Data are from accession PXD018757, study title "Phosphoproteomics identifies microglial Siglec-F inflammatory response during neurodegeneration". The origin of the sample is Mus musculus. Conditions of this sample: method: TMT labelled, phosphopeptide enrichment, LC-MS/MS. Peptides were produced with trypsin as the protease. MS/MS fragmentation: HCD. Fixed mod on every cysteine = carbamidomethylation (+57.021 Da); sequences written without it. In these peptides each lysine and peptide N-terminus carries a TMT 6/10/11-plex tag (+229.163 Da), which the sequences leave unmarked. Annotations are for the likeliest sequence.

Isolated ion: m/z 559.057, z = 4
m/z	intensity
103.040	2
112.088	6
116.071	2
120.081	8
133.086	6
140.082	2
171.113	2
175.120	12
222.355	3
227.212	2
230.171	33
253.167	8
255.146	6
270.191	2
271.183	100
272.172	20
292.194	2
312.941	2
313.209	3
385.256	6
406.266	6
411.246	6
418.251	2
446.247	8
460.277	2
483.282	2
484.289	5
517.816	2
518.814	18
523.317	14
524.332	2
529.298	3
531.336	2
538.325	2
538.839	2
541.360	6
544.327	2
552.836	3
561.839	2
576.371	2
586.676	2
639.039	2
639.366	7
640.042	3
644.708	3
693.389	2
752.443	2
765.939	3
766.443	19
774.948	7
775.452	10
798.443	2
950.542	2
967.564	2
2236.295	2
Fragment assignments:
imm R-NH3: 112.088
imm F: 120.081
y_1: 175.120
tag ion: 230.171
y_2-NH3: 255.146
internal IR: 270.191
y_4++: 271.183
y_2: 272.172
y_3-NH3: 411.246
b_2-CH4SO: 460.277
y_8++: 484.289
y_4-NH3: 524.332
y_4: 541.360
internal FKA: 576.371
y_6-NH3: 752.443
y_8-NH3: 950.542
y_8: 967.564
Proposed peptide: M[Oxidation]FS[Phospho]FKAPTIDIRPR (90%)
Modified residues: oxidation on M1 and phosphorylation on S3
Calculated mass: 2232.1896 Da
Bond coverage: 4 of 13
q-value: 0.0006
Organism: Mus musculus
Measured neutral mass: 2232.199 Da
Order taken from the database: M1-A6, P7-D10, I11-R12